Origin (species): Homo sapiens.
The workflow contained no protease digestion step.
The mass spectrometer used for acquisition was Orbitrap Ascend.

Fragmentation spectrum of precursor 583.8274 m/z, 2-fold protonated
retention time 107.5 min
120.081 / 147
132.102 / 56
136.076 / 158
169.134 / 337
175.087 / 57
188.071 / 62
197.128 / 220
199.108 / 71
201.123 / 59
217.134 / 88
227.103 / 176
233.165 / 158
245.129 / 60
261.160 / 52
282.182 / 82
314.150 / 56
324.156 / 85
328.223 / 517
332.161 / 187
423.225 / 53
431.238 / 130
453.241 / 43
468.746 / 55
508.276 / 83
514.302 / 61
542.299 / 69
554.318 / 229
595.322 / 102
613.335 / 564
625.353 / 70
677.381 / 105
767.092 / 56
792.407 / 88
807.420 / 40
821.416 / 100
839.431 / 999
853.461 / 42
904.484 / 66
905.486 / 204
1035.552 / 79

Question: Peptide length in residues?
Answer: 11 amino acid residues.

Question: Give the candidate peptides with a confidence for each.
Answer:
* PFSPLAPEPVL (prob. 0.99)

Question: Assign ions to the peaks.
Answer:
mz,ion
839.431,b8
613.335,b6
328.223,y3
169.134,int PV-CO
554.318,y5
197.128,int PV
332.161,b3
227.103,int PE
120.081,imm(F)
595.322,b6-H2O
821.416,b8-H2O
217.134,a2
324.156,int PEP
508.276,int PLAPE
282.182,int PLA
1035.552,b10
199.108,int PE-CO
625.353,y6
542.299,b5
514.302,a5
245.129,b2
132.102,y1
314.150,b3-H2O
423.225,int PEPV

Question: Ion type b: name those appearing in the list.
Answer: b2, b3, b5, b6, b8 and b10.

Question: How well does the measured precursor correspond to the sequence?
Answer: Calculated m/z: 583.8264; error: +1.7 ppm.

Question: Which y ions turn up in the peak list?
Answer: y1, y3, y5 and y6.